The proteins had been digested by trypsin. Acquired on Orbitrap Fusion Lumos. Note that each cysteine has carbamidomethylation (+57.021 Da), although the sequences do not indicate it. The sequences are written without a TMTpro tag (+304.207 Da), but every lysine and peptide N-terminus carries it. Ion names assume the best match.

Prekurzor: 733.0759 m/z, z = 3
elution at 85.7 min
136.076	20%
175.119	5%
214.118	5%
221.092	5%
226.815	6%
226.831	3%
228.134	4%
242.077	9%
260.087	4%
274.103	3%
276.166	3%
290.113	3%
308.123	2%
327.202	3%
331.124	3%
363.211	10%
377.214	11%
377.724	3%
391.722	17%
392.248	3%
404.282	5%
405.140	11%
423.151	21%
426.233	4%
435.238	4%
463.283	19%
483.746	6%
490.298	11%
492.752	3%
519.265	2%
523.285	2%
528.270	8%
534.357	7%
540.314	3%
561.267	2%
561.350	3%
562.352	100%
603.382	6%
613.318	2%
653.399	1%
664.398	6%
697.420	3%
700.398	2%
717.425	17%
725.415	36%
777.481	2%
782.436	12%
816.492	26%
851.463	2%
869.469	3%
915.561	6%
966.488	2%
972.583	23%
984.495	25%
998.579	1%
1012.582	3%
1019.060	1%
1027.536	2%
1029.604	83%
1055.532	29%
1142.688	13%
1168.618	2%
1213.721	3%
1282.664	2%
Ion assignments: 175.12 y1 | 276.17 y2 | 377.21 y3 | 490.30 y4 | 603.38 y5 | 717.43 y6 | 816.49 y7 | 915.56 y8 | 972.58 y9 | 1029.60 y10 | 1142.69 y11 | 1213.72 y12 | 392.25 b1 | 463.28 b2 | 562.35 b3 | 725.42 b4 | 782.44 b5 | 869.47 b6 | 984.50 b7 | 1055.53 b8 | 1168.62 b9 | 1282.66 b11 | 700.40 y6-17 | 1012.58 y10-17 | 851.46 b6-18 | 966.49 b7-18 | 534.36 a3 | 697.42 a4 | 1027.54 a8 | 214.12 VN internal | 221.09 YG internal | 228.13 NI internal | 242.08 GSD-18 internal | 260.09 GSD internal | 274.10 SDA internal | 290.11 YGS-18 internal | 308.12 YGS internal | 327.20 VNI internal | 331.12 GSDA internal | 423.15 YGSD internal | 136.08 imm. Y
Proposed peptide: SAVYGSDAIGGVVNIITTR
Reliability: almost certain, 99%
Modified residues: only the fixed ones
Chemical formula: C90[13C]7H162N24[15N]2O31
Theoretical neutral mass: 2196.2075 Da
Precursor mass error: -0.7 ppm
Explained intensity: 83%
Measured neutral mass: 2196.206 Da
Order taken from the database: none